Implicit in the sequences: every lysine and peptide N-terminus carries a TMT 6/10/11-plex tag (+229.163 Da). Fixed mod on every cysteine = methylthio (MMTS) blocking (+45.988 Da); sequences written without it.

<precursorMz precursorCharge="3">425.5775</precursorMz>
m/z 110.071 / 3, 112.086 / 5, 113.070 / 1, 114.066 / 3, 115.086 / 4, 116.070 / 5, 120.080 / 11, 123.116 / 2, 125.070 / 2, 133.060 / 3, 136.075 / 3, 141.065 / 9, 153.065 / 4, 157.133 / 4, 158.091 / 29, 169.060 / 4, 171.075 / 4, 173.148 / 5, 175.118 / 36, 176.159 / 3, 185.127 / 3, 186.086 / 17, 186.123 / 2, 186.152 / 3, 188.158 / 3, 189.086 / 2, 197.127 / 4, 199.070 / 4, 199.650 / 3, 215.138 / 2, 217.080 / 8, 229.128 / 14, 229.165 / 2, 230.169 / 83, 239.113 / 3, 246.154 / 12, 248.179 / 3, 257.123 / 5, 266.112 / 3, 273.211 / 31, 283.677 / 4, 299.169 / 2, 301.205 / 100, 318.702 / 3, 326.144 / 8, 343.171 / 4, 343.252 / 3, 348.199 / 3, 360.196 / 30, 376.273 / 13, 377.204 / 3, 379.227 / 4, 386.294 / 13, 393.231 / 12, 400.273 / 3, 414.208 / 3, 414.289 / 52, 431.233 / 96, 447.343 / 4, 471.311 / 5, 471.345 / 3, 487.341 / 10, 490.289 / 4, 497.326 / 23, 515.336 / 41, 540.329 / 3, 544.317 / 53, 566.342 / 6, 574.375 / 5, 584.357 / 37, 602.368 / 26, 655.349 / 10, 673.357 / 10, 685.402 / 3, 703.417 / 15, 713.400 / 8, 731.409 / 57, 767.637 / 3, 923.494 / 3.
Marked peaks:
- 175.12: y1
- 246.15: y2
- 360.20: y3
- 431.23: y4
- 544.32: y5
- 673.36: y6
- 301.21: b1
- 414.29: b2
- 515.34: b3
- 602.37: b4
- 731.41: b5
- 158.09: y1-NH3
- 229.13: y2-NH3
- 343.17: y3-NH3
- 414.21: y4-NH3
- 655.35: y6-H2O
- 497.33: b3-H2O
- 584.36: b4-H2O
- 713.40: b5-H2O
- 273.21: a1
- 386.29: a2
- 487.34: a3
- 574.38: a4
- 703.42: a5
- 157.13: internal LA-CO
- 171.08: internal TS-H2O
- 185.13: internal LA
- 186.09: internal AN
- 189.09: internal TS
- 197.13: internal LT-H2O
- 199.07: internal SE-H2O
- 215.14: internal LT
- 217.08: internal SE
- 257.12: internal ANA
- 299.17: internal LAN
- 112.09: immonium R-NH3
- 230.17: intact tag
Ranked matches: {"ALTSELANAR": "99%"}
Chemical formula: C51[13C]4H96N15[15N]O18
Calculated monoisotopic mass: 1273.7193 Da
Matched intensity: 83%
Bond coverage: 9 of 9

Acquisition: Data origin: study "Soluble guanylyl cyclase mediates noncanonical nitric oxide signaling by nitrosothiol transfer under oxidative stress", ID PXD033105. Species listed for the study: Mus musculus and Rattus norvegicus. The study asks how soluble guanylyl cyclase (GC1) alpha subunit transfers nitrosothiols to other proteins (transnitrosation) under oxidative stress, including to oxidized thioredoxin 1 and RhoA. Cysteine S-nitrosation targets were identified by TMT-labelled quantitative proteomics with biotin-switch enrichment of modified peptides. The protease used was trypsin. The mass spectrometer used for acquisition was Q Exactive HF.